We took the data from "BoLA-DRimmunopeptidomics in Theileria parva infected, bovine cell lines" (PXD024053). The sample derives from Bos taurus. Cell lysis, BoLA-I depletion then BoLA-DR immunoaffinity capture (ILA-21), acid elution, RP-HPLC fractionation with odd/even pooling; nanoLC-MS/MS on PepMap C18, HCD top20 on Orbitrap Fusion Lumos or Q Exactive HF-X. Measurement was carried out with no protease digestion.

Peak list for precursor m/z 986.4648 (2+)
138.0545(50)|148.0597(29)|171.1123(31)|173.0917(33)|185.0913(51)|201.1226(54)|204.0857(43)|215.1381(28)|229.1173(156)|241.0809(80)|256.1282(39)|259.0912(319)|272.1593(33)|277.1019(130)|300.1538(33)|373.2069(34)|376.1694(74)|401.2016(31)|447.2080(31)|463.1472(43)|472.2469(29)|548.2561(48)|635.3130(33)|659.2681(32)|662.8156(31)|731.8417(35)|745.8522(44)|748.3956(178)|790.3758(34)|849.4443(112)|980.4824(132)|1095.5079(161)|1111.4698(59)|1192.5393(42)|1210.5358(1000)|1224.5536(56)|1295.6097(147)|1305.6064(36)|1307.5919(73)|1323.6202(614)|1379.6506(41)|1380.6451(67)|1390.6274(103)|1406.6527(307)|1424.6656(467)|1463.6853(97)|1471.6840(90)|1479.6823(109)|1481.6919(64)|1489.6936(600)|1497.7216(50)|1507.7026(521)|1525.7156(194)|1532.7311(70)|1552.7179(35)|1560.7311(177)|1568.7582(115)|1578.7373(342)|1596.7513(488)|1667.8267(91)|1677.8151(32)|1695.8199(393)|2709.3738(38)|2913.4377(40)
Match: VSERYLTMDDLTTAVEE
Match confidence: 0.98
Not ruled out: n/a
Elemental formula: C83H134N20O33S
Theoretical neutral mass: 1970.9143 Da
Precursor mass error: +0.4 ppm
Bond coverage: 13 of 16
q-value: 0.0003
Species: Bos taurus
Measured neutral mass: 1970.915 Da
Order taken from the database: V1-R4
Annotation: y1 = 148.0597, AV internal = 171.1123, TA internal = 173.0917, DL-CO internal = 201.1226, LT internal = 215.1381, DL internal = 229.1173, y2-H2O = 259.0912, TAV internal = 272.1593, y2 = 277.1019, AVE internal = 300.1538, TTAV internal = 373.2069, y3 = 376.1694, TAVE internal = 401.2016, y4 = 447.2080, TMDD internal = 463.1472, b4 = 472.2469, y5 = 548.2561, b5 = 635.3130, b6 = 748.3956, b7 = 849.4443, b8 = 980.4824, b9 = 1095.5079, b10 = 1210.5358, b11-H2O = 1305.6064, b11 = 1323.6202, b12-H2O = 1406.6527, b12 = 1424.6656, a13 = 1497.7216, b13-H2O = 1507.7026, b13 = 1525.7156, a14 = 1568.7582, b14-H2O = 1578.7373, b14 = 1596.7513, a15 = 1667.8267, b15-H2O = 1677.8151, b15 = 1695.8199